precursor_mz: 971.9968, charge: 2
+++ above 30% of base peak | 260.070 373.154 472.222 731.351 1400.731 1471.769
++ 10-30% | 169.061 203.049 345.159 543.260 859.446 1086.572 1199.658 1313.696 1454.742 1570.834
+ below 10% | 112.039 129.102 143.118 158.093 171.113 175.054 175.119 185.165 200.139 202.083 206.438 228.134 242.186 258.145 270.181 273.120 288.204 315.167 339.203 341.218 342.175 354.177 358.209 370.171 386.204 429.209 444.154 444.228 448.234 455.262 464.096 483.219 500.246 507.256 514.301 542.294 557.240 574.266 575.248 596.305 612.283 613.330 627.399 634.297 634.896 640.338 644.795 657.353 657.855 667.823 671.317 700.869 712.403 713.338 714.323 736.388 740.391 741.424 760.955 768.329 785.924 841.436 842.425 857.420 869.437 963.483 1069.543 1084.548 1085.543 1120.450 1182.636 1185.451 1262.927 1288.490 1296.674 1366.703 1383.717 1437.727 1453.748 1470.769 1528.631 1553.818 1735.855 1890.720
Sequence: (+42.01)-C(+57.02)GLVASNLNLKPGEC(+57.02)LR
Conf.: high, 99%
Other possibilities: n/a
Bonds covered: 15 of 16
Source protein: Galectin-1 (LGALS1, P09382)
Residues: 3-19
Taxon: Homo sapiens
Observed mass: 1941.979 Da
Interpreted peaks: 143.118 -> GL-CO internal, 158.093 -> y(1)-NH3, 171.113 -> GL internal, 175.054 -> a(1), 175.119 -> y(1), 200.139 -> NL-CO internal, 202.083 -> SN internal, 203.049 -> b(1), 228.134 -> NL internal, 242.186 -> LK internal, 258.145 -> VAS internal, 260.070 -> b(2), 270.181 -> GLV internal, 273.120 -> ASN internal, 288.204 -> y(2), 315.167 -> SNL internal, 341.218 -> LNL internal, 342.175 -> NLN internal, 345.159 -> a(3), 373.154 -> b(3), 386.204 -> ASNL internal, 429.209 -> SNLN internal, 444.154 -> PGEC(+57.02) internal, 444.228 -> a(4), 448.234 -> y(3), 455.262 -> NLNL internal, 472.222 -> b(4), 543.260 -> b(5), 557.240 -> PGEC(+57.02)L internal, 612.283 -> b(6)-H2O, 634.297 -> y(5), 657.353 -> y(11)²⁺, 657.855 -> y(11)²⁺+i, 700.869 -> y(12)²⁺, 713.338 -> y(6)-H2O, 714.323 -> y(6)-NH3, 731.351 -> y(6), 736.388 -> y(13)²⁺, 785.924 -> y(14)²⁺, 841.436 -> y(7)-H2O, 842.425 -> y(7)-NH3, 857.420 -> b(8), 859.446 -> y(7), 963.483 -> prec-NH3²⁺, 1069.543 -> y(9)-NH3, 1084.548 -> b(10), 1086.572 -> y(9), 1182.636 -> y(10)-NH3, 1199.658 -> y(10), 1296.674 -> y(11)-NH3, 1313.696 -> y(11), 1366.703 -> b(13), 1383.717 -> y(12)-NH3, 1400.731 -> y(12), 1453.748 -> y(13)-H2O, 1454.742 -> y(13)-NH3, 1471.769 -> y(13), 1553.818 -> y(14)-NH3, 1570.834 -> y(14)

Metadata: organism=Homo sapiens. Sample conditions: clinical group: histologically normal; time: adult; material: prostate; extract: SDS-PAGE gel protein fractionation; method: gel fractionation, LTQ Orbitrap Elite; fraction: 21. Ion dissociation was performed by HCD.